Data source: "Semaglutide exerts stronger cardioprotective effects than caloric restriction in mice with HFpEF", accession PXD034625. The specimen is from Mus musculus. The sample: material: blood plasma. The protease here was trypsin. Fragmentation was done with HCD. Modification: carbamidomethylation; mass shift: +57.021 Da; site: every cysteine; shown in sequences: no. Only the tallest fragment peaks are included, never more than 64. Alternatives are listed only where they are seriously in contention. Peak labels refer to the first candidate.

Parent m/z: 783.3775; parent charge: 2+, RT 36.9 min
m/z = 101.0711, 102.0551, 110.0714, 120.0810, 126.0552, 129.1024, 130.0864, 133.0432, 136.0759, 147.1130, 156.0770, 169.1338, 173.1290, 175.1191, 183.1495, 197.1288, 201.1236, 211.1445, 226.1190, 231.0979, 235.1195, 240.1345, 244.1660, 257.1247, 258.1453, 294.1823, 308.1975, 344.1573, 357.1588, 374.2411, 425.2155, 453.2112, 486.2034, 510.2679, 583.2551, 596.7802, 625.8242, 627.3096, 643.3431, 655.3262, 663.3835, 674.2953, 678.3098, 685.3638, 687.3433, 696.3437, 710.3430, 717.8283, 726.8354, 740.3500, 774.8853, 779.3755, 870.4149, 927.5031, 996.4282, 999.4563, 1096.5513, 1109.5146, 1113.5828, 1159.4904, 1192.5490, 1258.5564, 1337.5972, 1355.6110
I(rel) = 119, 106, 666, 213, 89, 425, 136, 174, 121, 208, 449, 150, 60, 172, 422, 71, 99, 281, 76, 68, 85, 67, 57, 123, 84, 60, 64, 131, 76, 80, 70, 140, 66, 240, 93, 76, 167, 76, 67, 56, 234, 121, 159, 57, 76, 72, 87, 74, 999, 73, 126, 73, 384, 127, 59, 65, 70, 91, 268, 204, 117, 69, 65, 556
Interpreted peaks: 156.08 (y1) | 257.12 (y2) | 344.16 (y3) | 674.30 (y6) | 870.41 (y8) | 999.46 (y9) | 1159.49 (y10) | 1258.56 (y11) | 1355.61 (y12) | 678.31 (y12^2+) | 726.84 (y13^2+) | 211.14 (b2) | 308.20 (b3) | 696.34 (b6) | 1109.51 (b10) | 1337.60 (y12-H2O) | 717.83 (y13-H2O^2+) | 183.15 (a2) | 169.13 (int(PV-CO)) | 173.13 (int(LS-CO)) | 197.13 (int(PV)) | 201.12 (int(LS)) | 240.13 (int(GLS-H2O)) | 258.15 (int(GLS)) | 294.18 (int(PPV)) | 357.16 (int(PVC)) | 486.20 (int(PVCE)) | 583.26 (int(PPVCE)) | 102.06 (imm. E) | 110.07 (imm. H) | 133.04 (imm. C(cam))
Best hit: LPPVCEPVCGLSTH
Probability correct: 99%
Modifications: only the fixed ones
Mass error: +1.7 ppm
Intensity explained: 60%
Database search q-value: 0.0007
Termini: one end was not made by the enzyme
Order not shown by the fragments: P7-V8, C9-G10